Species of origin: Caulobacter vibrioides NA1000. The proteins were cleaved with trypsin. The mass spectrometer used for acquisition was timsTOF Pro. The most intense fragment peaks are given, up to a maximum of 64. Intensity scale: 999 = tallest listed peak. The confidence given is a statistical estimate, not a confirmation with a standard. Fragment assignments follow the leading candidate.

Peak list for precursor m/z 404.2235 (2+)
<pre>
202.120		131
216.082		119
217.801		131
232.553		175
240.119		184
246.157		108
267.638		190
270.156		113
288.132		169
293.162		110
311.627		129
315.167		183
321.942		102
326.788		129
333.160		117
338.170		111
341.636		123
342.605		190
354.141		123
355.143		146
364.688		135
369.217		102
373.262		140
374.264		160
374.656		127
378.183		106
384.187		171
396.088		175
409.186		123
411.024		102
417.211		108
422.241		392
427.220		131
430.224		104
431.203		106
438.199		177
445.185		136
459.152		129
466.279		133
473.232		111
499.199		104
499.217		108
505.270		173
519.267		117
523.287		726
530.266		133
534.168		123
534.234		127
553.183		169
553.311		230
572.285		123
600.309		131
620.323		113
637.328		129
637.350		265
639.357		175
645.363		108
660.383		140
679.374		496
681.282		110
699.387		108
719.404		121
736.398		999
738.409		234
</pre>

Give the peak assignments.
315.167  int. GGVT
422.241  y3
505.270  y4-H2O
523.287  y4
679.374  y6
736.398  y7

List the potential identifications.
AGGVTQFK [high, 95%]

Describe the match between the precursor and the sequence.
Theory gives m/z 404.2216; the error is then +4.7 ppm.

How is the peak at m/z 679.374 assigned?
m/z 679.374 is y6: the last 6 residues (GVTQFK), charge 1+.